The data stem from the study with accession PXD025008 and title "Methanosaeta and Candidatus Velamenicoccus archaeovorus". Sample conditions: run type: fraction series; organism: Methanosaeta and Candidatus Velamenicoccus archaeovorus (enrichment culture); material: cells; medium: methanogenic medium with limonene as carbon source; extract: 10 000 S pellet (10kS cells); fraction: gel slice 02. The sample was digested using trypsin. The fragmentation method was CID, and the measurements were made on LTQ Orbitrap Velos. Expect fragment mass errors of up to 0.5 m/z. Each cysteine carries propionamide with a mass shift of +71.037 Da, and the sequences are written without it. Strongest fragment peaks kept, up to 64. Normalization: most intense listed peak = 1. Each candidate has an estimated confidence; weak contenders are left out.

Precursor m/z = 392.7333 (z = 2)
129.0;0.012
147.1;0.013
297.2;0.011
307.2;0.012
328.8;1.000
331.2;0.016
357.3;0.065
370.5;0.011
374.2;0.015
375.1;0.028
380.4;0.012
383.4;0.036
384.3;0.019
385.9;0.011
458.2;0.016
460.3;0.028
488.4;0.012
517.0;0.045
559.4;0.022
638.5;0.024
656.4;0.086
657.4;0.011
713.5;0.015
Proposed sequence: AGPVEALK 99%
Modified residues: none
Chemical formula: C35H61N9O11
Calculated monoisotopic mass: 783.4491 Da
Intensity explained: 80%
Observed mass: 783.452 Da
Stretches of unproven order: E5-K8
Identified fragments: 328.8 (y6 2+) | 357.3 (y7 2+) | 460.3 (y4) | 559.4 (y5) | 656.4 (y6) | 657.4 (y6 iso1)